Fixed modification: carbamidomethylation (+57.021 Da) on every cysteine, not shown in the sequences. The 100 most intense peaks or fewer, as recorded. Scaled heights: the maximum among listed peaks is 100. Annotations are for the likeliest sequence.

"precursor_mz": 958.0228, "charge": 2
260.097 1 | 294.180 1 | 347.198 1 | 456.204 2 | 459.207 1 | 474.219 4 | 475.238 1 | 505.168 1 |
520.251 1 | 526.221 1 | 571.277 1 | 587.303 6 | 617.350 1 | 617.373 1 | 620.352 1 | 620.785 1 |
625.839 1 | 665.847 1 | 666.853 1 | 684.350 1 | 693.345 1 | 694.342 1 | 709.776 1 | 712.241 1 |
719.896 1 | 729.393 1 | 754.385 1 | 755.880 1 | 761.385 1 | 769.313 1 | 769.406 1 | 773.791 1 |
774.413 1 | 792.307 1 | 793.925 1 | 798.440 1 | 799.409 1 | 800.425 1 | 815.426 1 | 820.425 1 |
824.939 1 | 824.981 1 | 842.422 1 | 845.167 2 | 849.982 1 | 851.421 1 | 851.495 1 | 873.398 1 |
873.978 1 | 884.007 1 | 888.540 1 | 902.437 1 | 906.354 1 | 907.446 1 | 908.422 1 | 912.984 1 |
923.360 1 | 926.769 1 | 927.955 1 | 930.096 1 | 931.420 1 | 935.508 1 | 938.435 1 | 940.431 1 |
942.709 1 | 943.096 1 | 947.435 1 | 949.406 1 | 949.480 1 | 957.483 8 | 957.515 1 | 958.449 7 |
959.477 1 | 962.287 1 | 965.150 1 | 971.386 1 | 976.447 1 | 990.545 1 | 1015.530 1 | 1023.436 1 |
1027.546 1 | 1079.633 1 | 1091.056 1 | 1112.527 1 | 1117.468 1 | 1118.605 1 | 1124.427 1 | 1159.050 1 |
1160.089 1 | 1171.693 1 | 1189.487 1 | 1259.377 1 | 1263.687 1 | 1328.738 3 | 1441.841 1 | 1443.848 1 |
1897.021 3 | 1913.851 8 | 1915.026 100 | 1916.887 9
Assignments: 617.373: y5, 1118.605: y10, 1328.738: y12, 1441.841: y13, 849.982: y15++, 474.219: b4, 587.303: b5, 684.350: b6, 1027.546: b9, 456.204: b4-H2O, 1915.026: parent
ID: SEKELPLTESLALTIDR (60%); another sequence or form (40%)

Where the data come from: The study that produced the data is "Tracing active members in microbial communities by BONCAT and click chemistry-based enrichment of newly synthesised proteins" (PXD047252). Organisms in this study: Saccharomyces cerevisiae and Escherichia coli str. K-12 substr. W3110. The study develops a workflow to enrich newly synthesised proteins labelled by BONCAT (azidohomoalanine) using click chemistry and streptavidin affinity capture for metaproteomics. It was tested on a mixture of AHA-labelled E. coli shifted from glucose to lactose and unlabelled yeast. It was then applied to a laboratory biogas reactor community shifted from glucose to ethanol. Sample details: extract: newly synthesised protein eluate (amino acid-blocked streptavidin beads). The protease used was trypsin. The instrument was Bruker Daltonics timsTOF series.